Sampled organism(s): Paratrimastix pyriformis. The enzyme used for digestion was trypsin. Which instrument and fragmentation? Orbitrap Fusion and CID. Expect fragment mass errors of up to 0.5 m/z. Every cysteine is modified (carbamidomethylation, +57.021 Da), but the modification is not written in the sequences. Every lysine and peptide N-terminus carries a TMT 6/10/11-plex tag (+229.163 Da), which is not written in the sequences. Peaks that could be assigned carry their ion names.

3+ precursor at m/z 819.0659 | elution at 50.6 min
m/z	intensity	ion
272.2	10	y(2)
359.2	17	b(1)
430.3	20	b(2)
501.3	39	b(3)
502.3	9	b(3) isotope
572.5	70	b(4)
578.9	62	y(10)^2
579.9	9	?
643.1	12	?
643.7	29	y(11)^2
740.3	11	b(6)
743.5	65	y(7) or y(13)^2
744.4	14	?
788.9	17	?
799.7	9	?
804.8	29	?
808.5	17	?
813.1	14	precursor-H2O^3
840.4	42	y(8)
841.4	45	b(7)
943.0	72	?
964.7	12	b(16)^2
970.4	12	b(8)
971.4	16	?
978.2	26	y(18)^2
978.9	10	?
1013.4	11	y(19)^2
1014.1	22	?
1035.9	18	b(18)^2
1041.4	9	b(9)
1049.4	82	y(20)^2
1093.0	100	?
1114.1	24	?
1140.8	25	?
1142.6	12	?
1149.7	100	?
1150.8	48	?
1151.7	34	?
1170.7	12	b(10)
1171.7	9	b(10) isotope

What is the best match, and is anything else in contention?
EAAAPATEAEECRPSQAANPR, 0.99

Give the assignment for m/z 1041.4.
The peak at m/z 1041.4 is b(9): the first 9 residues (EAAAPATEA), charge 1+.

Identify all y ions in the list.
y2, y8, y10, y11, y18, y19 and y20.